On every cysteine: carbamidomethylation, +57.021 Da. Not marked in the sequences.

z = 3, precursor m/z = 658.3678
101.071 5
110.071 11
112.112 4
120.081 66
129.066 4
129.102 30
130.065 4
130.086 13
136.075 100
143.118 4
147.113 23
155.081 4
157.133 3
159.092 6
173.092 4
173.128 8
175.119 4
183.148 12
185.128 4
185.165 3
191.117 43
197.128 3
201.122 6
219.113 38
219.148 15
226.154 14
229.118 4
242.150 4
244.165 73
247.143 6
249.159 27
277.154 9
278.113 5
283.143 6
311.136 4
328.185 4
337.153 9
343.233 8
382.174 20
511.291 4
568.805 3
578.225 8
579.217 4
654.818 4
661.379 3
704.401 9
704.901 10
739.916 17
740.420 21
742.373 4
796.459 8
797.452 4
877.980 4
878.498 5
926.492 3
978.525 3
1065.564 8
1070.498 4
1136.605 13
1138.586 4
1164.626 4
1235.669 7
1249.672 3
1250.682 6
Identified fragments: 147.113 (y1) | 244.165 (y2) | 343.233 (y3) | 704.401 (y14++) | 739.916 (y15++) | 796.459 (y16++) | 219.113 (b2) | 382.174 (b3) | 129.102 (y1-H2O) | 130.086 (y1-NH3) | 226.154 (y2-H2O) | 191.117 (a2) | 155.081 (int(PG)) | 157.133 (int(IA-CO)) | 185.128 (int(IA)) | 197.128 (int(PV)) | 201.122 (int(ID-CO)) | 229.118 (int(ID)) | 249.159 (int(YI-CO)) | 277.154 (int(YI)) | 283.143 (int(FY-CO)) | 311.136 (int(FY)) | 328.185 (int(VID)) | 120.081 (imm(F)) | 136.075 (imm(Y)) | 704.901 (y14++ isotope) | 740.420 (y15++ isotope)
Interpretation: AFYIASSGRPGPVVIDVPK
Assignment confidence: 90%
Formula: C92H145N23O25
Precursor mass error: +1.7 ppm
Cleavages seen: 7 of 18
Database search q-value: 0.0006
Order taken from the database: A1-F2, S6-D16

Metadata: enzyme=trypsin. Fragmentation was carried out by HCD, with Q Exactive as the instrument.